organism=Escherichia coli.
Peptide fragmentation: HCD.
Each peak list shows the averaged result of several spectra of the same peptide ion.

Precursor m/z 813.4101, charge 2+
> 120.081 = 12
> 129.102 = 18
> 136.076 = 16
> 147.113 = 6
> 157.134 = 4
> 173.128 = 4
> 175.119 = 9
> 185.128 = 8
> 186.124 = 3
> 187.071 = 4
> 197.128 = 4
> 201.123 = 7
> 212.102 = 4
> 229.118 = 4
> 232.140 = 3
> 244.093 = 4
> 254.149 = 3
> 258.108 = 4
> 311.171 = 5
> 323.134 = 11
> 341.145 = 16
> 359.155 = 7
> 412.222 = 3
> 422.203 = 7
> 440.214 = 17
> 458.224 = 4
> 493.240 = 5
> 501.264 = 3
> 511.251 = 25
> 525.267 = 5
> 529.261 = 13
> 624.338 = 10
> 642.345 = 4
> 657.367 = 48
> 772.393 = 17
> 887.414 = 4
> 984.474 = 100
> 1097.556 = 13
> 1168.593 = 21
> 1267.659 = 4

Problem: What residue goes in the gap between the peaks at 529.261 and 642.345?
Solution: The separation is 113.084, consistent with leucine or isoleucine (L/I) at residue mass 113.084.

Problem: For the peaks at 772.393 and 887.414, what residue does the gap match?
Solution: The distance between the peaks is 115.021, which fits the residue mass of asparagine (N) with deamidation, 115.027.

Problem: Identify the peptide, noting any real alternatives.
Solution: EGATVAIPN[Deamidated]DPTNLGR (prob. 0.99)

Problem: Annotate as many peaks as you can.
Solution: 175.119: y1; 232.140: y2; 657.367: y6; 772.393: y7; 887.414: y8; 984.474: y9; 1097.556: y10; 1168.593: y11; 1267.659: y12; 187.071: b2; 258.108: b3; 359.155: b4; 458.224: b5; 529.261: b6; 642.345: b7; 341.145: b4-H2O; 440.214: b5-H2O; 511.251: b6-H2O; 624.338: b7-H2O; 501.264: a6; 157.134: AI-CO internal; 173.128: TV-CO internal; 185.128: AI internal; 201.123: TV internal

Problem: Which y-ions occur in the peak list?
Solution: y1, y2, y6, y7, y8, y9, y10, y11 and y12.